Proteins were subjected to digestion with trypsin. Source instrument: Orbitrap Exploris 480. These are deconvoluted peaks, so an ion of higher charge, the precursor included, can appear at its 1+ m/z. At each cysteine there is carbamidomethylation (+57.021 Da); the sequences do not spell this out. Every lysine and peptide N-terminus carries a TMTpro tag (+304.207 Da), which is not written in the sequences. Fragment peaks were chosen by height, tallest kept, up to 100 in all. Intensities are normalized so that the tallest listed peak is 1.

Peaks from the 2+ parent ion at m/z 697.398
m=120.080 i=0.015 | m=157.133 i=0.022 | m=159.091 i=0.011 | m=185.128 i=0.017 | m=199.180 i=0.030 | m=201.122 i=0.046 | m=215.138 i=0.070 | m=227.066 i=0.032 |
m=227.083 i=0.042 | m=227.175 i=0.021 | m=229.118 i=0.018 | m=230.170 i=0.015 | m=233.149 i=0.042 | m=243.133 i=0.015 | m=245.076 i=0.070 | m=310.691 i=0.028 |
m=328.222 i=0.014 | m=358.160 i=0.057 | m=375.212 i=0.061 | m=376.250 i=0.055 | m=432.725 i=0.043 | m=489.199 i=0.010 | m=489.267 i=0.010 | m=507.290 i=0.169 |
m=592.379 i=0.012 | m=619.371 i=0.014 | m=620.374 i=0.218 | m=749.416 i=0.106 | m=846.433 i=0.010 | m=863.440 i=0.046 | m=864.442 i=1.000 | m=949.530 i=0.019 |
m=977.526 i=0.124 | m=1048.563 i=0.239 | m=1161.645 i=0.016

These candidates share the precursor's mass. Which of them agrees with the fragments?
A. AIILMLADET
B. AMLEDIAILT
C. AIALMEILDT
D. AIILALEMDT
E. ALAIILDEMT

B

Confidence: 99%
Assignments: 233.149 (y2); 376.250 (b1); 507.290 (b2); 620.374 (b3); 749.416 (b4); 864.442 (b5); 977.526 (b6); 1048.563 (b7); 1161.645 (b8); 215.138 (y2-18); 328.222 (y3-18); 846.433 (b5-18); 592.379 (a3); 949.530 (a6); 157.133 (int. IA-28); 185.128 (int. IA); 199.180 (int. IL-28); 201.122 (int. DI-28); 227.066 (int. ED-18); 227.175 (int. IL); 229.118 (int. DI); 243.133 (int. LE); 245.076 (int. ED); 358.160 (int. LED); 489.199 (int. MLED)